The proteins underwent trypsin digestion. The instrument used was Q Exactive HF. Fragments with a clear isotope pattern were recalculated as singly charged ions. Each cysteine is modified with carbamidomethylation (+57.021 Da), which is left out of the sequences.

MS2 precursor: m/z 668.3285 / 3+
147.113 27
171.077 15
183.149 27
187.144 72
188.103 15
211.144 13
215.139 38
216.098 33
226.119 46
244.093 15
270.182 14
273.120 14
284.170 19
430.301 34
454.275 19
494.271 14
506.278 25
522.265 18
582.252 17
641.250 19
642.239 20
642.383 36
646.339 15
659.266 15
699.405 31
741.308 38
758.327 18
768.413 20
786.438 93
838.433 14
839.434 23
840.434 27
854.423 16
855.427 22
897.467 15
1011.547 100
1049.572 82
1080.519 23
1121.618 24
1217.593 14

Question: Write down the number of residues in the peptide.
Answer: Residue count: 20.

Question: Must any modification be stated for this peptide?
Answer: Yes. The peptide carries the following: deamidation on N16.

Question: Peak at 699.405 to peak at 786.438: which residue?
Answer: Peak-to-peak difference 87.033; matches serine (S), residue mass 87.032.

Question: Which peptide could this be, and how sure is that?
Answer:
- NTGADAEVYAPQSGPN[Deamidated]GLIK	very strong, 98%

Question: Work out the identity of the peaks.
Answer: 147.113 y1+, 187.144 y3++, 188.103 a2+, 216.098 b2+, 226.119 internal-PQ, 244.093 internal-GAD, 273.120 b3+, 430.301 y4+, 506.278 y10++, 582.252 internal-PQSGPN[Deamidated], 641.250 b7-H2O+, 642.239 b7-NH3+, 642.383 y6+, 659.266 b7+, 699.405 y7+, 741.308 b8-NH3+, 758.327 b8+, 786.438 y8+, 897.467 y9-NH3+, 1011.547 y10+

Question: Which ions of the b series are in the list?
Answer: b2, b3, b7 and b8.

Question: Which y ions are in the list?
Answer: y1, y3, y4, y6, y7, y8 and y10.

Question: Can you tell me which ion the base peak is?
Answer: The annotation at m/z 1011.547 is y10+, which stands for the last 10 residues (PQSGPNGLIK), charge 1+.